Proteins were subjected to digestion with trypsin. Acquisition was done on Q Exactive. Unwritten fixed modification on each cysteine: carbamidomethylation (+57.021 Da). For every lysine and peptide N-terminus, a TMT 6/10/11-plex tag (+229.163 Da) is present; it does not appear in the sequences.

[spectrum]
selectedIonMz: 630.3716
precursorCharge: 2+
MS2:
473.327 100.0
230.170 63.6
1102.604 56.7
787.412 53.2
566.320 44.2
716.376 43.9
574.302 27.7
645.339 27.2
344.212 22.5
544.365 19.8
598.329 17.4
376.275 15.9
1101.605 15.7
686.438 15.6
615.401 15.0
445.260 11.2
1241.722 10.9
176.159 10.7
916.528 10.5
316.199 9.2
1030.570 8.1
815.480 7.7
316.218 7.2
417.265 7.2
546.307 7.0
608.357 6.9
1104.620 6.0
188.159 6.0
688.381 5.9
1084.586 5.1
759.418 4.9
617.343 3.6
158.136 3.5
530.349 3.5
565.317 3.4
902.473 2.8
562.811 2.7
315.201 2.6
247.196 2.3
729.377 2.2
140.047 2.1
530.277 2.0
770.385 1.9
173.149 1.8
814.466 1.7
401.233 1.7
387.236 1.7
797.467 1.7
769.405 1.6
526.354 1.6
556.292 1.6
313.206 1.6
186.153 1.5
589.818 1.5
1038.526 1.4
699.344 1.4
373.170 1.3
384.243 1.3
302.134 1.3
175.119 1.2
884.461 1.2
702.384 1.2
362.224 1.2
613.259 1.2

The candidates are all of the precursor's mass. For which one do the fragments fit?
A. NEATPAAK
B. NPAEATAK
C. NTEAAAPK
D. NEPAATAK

C, which is NTEAAAPK.

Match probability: 0.99
Annotation: y2 = 473.327, whole tag = 230.170, b6 = 787.412, b5 = 716.376, b3 = 574.302, b4 = 645.339, b1 = 344.212, y3 = 544.365, y1 = 376.275, y5 = 686.438, y4 = 615.401, b2 = 445.260, y7 = 916.528, y6 = 815.480, a1 = 316.218, a2 = 417.265, a3 = 546.307, a5 = 688.381, a6 = 759.418, a4 = 617.343, b6-NH3 = 770.385, y6-H2O = 797.467, b6-H2O = 769.405, y3-H2O = 526.354, b3-H2O = 556.292, b5-NH3 = 699.344, internal TEAA = 373.170, internal TEA = 302.134, b7 = 884.461